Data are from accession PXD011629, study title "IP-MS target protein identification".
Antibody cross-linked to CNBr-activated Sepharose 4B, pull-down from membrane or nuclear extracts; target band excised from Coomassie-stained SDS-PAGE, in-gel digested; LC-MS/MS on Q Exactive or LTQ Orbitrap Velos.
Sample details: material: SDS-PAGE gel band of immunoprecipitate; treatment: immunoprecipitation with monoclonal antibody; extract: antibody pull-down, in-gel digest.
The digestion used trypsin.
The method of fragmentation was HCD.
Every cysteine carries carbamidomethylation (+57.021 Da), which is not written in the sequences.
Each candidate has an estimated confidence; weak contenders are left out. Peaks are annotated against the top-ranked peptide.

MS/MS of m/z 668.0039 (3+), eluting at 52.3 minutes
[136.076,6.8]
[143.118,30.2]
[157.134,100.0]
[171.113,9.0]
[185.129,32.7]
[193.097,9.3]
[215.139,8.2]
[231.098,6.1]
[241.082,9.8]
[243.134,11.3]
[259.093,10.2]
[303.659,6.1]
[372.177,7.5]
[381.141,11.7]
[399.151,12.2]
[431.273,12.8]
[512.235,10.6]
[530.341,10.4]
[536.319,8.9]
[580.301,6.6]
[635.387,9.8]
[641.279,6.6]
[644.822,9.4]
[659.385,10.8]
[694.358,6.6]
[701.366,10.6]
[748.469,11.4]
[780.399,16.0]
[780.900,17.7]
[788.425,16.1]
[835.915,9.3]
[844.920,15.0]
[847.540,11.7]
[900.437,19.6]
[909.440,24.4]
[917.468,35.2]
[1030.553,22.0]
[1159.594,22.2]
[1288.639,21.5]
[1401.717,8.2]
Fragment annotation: 157.134 -> a2; 185.129 -> b2; 215.139 -> internal TL; 231.098 -> internal EE-CO; 241.082 -> internal EE-H2O; 243.134 -> internal IE; 259.093 -> internal EE; 372.177 -> internal IEE; 431.273 -> y3; 530.341 -> y4; 580.301 -> y9++; 644.822 -> y10++; 659.385 -> y5; 701.366 -> y11++; 780.399 -> y13++; 780.900 -> y13++ 13C; 788.425 -> y6; 835.915 -> y14-H2O++; 844.920 -> y14++; 900.437 -> y7-NH3; 909.440 -> y15++; 917.468 -> y7; 1030.553 -> y8; 1159.594 -> y9; 1288.639 -> y10; 1401.717 -> y11
Shortlist:
- AIEEGTLEEIEEEVRQK, 0.99
Formula: C84H140N22O34 | Explained intensity: 76% | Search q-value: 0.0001 | Source protein: SWI/SNF-related matrix-associated actin-dependent regulator of chromatin subfamily A member 4 (SMARCA4, P51532) | Observed mass: 2000.990 Da | Order not fixed by the main ion series: A1-I2, G5-T6, R15-K17